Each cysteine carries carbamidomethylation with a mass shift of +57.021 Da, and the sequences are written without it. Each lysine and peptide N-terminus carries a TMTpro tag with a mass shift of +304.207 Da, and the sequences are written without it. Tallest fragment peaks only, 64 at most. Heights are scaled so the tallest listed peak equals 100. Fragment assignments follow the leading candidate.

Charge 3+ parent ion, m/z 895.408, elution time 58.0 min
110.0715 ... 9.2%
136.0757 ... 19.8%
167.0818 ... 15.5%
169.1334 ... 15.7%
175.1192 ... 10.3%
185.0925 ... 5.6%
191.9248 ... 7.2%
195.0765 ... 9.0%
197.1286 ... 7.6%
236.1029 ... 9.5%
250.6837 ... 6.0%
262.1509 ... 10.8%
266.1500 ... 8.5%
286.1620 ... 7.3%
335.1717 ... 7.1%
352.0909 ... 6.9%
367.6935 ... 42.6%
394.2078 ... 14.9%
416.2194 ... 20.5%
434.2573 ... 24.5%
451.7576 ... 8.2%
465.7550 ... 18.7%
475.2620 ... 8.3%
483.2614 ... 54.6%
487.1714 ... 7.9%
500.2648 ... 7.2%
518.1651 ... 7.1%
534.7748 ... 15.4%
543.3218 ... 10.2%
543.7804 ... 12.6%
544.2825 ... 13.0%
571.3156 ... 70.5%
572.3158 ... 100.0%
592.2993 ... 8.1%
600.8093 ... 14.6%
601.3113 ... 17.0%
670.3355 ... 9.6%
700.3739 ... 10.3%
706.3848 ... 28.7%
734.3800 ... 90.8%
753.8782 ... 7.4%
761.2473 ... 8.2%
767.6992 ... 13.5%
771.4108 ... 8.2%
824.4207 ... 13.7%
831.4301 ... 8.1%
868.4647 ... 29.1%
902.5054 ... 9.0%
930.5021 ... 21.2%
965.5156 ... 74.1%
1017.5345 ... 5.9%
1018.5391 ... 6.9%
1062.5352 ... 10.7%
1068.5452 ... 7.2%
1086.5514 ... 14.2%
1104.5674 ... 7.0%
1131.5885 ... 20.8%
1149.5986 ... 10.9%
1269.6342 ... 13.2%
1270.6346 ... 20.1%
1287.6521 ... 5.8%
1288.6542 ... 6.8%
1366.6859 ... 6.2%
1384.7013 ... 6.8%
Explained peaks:
imm H: 110.0715
imm Y: 136.0757
internal SP-H2O: 167.0818
internal PV-CO: 169.1334
y1: 175.1192
internal SP: 185.0925
internal PV: 197.1286
y2: 262.1509
internal PPA: 266.1500
b2++: 286.1620
internal PSS(ph): 352.0909
b3++: 367.6935
internal PPAQ: 394.2078
b4++: 416.2194
b1: 434.2573
b5++: 465.7550
y5: 475.2620
y10++: 483.2614
b6-H2O++: 500.2648
a2: 543.3218
b7-H2O++: 543.7804
b7-H2O++ isotope: 544.2825
b2: 571.3156
y6: 572.3158
b8++: 601.3113
y7: 700.3739
a3: 706.3848
b3: 734.3800
y8: 771.4108
b4: 831.4301
y9: 868.4647
a5: 902.5054
b5: 930.5021
y10: 965.5156
b6: 1017.5345
b6 isotope: 1018.5391
b7-H2O: 1086.5514
b7: 1104.5674
y12-H3PO4: 1131.5885
b9-H2O: 1270.6346
b9: 1288.6542
Proposed peptides:
1. EHYPVSSPSS(ph)PS(ph)PPAQPGGVSR | 70%
2. EHYPVSS(ph)PSS(ph)PSPPAQPGGVSR | 10%
3. EHYPVSSPS(ph)S(ph)PSPPAQPGGVSR | 10%
Species: Mus musculus

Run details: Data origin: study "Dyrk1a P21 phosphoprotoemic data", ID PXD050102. organism=Mus musculus. Sample conditions: material: whole brain; time: postnatal day 21; extract: phosphopeptide immunoaffinity enrichment. The protease here was trypsin. Run on Orbitrap Fusion, fragmented with HCD.